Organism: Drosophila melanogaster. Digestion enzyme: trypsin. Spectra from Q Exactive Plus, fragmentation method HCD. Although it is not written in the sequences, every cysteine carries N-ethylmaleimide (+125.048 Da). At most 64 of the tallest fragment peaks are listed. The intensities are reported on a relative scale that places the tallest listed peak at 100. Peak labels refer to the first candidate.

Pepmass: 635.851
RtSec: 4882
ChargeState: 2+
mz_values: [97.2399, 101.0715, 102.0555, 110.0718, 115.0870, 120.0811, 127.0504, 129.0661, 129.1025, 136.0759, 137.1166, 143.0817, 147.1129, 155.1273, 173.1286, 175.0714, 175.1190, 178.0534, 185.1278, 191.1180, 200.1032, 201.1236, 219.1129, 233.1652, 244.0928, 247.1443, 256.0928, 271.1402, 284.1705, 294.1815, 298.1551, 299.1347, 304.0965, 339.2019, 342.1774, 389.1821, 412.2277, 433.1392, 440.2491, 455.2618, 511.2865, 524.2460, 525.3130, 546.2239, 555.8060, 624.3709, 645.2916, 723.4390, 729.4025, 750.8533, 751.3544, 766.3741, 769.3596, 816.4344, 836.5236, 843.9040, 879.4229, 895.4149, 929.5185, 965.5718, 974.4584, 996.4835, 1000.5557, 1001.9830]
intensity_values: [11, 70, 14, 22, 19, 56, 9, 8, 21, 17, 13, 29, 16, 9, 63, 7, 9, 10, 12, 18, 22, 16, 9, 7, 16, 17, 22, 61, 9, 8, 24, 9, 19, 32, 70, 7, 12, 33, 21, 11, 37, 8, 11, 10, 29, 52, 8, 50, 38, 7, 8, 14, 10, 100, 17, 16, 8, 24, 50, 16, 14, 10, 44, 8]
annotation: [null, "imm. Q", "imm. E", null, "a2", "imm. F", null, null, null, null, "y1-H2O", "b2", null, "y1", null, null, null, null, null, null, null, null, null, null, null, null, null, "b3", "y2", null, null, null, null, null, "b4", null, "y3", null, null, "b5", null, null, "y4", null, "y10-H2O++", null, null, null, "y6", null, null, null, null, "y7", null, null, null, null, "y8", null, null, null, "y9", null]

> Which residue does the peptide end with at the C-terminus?
K (lysine).

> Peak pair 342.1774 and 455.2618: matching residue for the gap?
Gap 113.0844: leucine or isoleucine (L/I), residue mass 113.0841.

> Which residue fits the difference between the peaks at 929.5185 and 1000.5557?
The observed gap, 71.0372, agrees with the residue mass of alanine (A), 71.0371.

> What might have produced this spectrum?
* AAQAISGFLQEK[Label:13C(6)15N(2)], probability 0.99

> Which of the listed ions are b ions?
b2, b3, b4 and b5.

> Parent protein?
Translation initiation factor eIF2B subunit delta (eIF2Bdelta, Q9W1Q8), residues 419 to 430; it is shared, with other genes numbering 1.

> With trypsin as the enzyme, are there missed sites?
No, none.

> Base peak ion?
m/z 816.4344 is labelled y7, which refers to the last 7 residues (SGFLQEK), charge 1+.